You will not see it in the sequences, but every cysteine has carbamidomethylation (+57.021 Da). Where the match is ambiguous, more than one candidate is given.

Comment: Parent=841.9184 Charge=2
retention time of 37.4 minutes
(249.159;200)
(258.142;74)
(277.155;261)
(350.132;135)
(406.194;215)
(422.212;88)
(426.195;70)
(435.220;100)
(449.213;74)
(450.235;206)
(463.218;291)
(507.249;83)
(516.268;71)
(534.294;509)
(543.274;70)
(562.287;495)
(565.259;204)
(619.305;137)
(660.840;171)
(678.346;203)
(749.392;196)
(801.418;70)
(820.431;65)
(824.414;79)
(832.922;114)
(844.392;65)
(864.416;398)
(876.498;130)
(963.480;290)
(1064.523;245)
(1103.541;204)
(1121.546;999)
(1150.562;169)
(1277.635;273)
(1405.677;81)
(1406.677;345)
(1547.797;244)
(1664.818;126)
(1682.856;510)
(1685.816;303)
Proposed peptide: LYEGVGTVDAIDTAMK, 0.99
Modified residues: none
Elemental formula: C73H119N17O26S
Explained intensity: 73%
Bonds covered: 12 of 15
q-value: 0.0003
Source protein: 3-hydroxybutyryl-CoA dehydrogenase (CCNA_00752, A0A0H3C7Q1)
Taxon: Caulobacter vibrioides
Precursor neutral mass: 1681.822 Da
Residues the ladder does not order: L1-Y2, T13-A14, M15-K16
Explained peaks: 1121.546 = y11, 534.294 = a5, 562.287 = b5, 864.416 = y8, 1406.677 = y14, 463.218 = b4, 963.480 = y9, 1277.635 = y13, 277.155 = b2, 1064.523 = y10, 406.194 = b3, 450.235 = y4, 565.259 = y5, 1103.541 = y11-H2O, 678.346 = y6, 249.159 = a2, 749.392 = y7, 619.305 = b6, 350.132 = internal YEG, 832.922 = precursor-H2O^2+, 435.220 = a4, 1405.677 = b14, 258.142 = internal VGT, 801.418 = b8-H2O

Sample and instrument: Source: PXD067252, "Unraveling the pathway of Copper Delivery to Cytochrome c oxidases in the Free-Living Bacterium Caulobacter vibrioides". Sample species: Caulobacter vibrioides NA1000. Sample details: strain: NA1000; material: whole cells. Proteolysis was carried out with trypsin. For these measurements the instrument was timsTOF Pro.